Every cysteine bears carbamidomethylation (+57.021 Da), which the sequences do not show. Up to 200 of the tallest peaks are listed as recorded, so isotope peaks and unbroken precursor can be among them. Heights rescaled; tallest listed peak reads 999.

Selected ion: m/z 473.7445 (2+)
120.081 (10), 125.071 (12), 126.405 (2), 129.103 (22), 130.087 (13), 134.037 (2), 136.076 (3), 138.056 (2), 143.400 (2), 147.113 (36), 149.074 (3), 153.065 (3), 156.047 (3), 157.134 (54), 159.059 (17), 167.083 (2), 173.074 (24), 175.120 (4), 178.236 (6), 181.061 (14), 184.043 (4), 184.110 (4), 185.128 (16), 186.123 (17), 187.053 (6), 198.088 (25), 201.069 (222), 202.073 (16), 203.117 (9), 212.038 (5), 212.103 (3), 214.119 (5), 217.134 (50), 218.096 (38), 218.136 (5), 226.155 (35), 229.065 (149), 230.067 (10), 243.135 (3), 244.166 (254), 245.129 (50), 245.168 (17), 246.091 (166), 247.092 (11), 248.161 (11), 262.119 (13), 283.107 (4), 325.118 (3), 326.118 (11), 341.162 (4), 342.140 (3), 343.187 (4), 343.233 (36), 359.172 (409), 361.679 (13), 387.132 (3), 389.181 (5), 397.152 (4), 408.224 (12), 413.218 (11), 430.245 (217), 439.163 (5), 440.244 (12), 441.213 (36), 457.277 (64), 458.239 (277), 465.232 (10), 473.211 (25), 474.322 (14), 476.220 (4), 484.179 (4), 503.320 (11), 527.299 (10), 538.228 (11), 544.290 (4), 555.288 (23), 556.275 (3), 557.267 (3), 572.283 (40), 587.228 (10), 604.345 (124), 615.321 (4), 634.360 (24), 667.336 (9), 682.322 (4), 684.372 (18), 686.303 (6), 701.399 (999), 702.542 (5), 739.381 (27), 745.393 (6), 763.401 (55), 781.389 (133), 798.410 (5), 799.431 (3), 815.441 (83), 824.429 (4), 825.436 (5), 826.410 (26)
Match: MNPFNVPK
Conf.: near certain
Alternatives: nothing close
Modified residues: none | Precursor error: +0.2 ppm | Share of listed intensity explained: 71% | Bond coverage: 7 of 7 | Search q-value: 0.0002
Fragment annotation: 120.081 -> immonium F; 129.103 -> y1-H2O; 130.087 -> y1-NH3; 147.113 -> y1; 184.110 -> int. NP-CO; 186.123 -> int. NV-CO; 212.103 -> int. NP; 214.119 -> int. NV; 217.134 -> int. PF-CO; 218.096 -> a2; 218.136 -> int. PF-CO isotope; 226.155 -> y2-H2O; 229.065 -> b2-NH3; 230.067 -> b2-NH3 isotope; 244.166 -> y2; 245.129 -> int. PF; 245.168 -> y2 isotope; 246.091 -> b2; 247.092 -> b2 isotope; 262.119 -> int. FN; 326.118 -> b3-NH3; 343.233 -> y3; 359.172 -> int. NPF; 408.224 -> y7 2+; 457.277 -> y4; 458.239 -> int. PFNV; 465.232 -> parent-NH3 2+; 473.211 -> int. NPFN; 587.228 -> b5-NH3; 604.345 -> y5; 684.372 -> y6-NH3; 686.303 -> b6-NH3; 701.399 -> y6; 798.410 -> y7-NH3; 815.441 -> y7

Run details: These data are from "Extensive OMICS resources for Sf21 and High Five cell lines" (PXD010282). Species in the dataset: Spodoptera frugiperda and Trichoplusia ni. Recorded for this sample: strain: High Five; material: cells; extract: tryptic peptides, high pH reversed-phase prefractionated; method: MaxQuant Andromeda peak list, HCD FTMS. The proteins had been digested by trypsin. Fragment m/z values are singly charged equivalents where a charge could be assigned, and as recorded otherwise.